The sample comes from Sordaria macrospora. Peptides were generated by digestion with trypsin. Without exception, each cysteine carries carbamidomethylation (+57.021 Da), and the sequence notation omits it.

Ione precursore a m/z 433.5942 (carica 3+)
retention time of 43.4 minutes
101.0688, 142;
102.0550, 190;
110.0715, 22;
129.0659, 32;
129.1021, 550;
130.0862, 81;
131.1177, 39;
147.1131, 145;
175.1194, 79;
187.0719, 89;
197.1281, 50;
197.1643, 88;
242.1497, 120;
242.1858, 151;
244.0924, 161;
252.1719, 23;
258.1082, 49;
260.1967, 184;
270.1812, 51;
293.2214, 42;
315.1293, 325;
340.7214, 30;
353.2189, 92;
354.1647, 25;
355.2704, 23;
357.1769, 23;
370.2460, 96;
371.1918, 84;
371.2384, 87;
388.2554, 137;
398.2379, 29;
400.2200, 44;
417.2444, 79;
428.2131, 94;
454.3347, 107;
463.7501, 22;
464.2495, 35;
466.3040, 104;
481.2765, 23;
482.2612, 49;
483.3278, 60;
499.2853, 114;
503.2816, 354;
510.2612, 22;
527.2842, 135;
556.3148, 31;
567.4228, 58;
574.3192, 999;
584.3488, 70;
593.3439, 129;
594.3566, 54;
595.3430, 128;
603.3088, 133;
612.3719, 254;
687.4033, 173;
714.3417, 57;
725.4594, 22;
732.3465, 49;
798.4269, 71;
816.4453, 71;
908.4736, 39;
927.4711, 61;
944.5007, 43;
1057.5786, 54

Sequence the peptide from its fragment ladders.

The precursor at m/z 433.5942 with charge 3+ has a neutral mass of 1297.761 Da.

From a start of water plus a proton (19.018), the y ions read from the C-terminal end:
y1 147.1131: +128.0953 = K
y2 260.1967: +113.0836 = L/I
y3 388.2554: +128.0587 = Q
y4 503.2816: +115.0262 = D
y5 574.3192: +71.0376 = A
y6 687.4033: +113.0841 = L/I
y7 816.4453: +129.0420 = E
y8 944.5007: +128.0554 = Q
y9 1057.5786: +113.0779 = L/I
End of the y ladder to MH+: 241.19 = perhaps K + L/I (order unknown)

b series, read from the N-terminus, beginning at a proton (1.007):
b2 242.1858: +241.1785 = perhaps K + L/I (order unknown)
b3 355.2704: +113.0846 = L/I
b4 483.3278: +128.0574 = Q
b5 612.3719: +129.0441 = E
b6 725.4594: +113.0875 = L/I

These steps get as far as {241.1785}LQELADQLK, leaving the gaps open. Each L may be isoleucine.

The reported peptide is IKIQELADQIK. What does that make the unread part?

241.1785 = IK (calculated 241.179)
Peptide mass: 1297.761 Da (calculated).

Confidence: high, 99%
Labelled peaks: 147.1131 is y_1, 260.1967 is y_2, 388.2554 is y_3, 503.2816 is y_4, 574.3192 is y_5, 687.4033 is y_6, 816.4453 is y_7, 944.5007 is y_8, 1057.5786 is y_9, 593.3439 is y_10^2, 242.1858 is b_2, 355.2704 is b_3, 483.3278 is b_4, 612.3719 is b_5, 725.4594 is b_6, 129.1021 is y_1-H2O, 130.0862 is y_1-NH3, 370.2460 is y_3-H2O, 927.4711 is y_8-NH3, 463.7501 is y_8-H2O^2, 466.3040 is b_4-NH3, 594.3566 is b_5-H2O, 595.3430 is b_5-NH3, 187.0719 is internal AD, 242.1497 is internal IQ, 244.0924 is internal DQ, 258.1082 is internal QE, 315.1293 is internal ADQ, 357.1769 is internal DQI, 371.1918 is internal IQE, 428.2131 is internal LADQ, 499.2853 is internal KIQE, 102.0550 is imm. E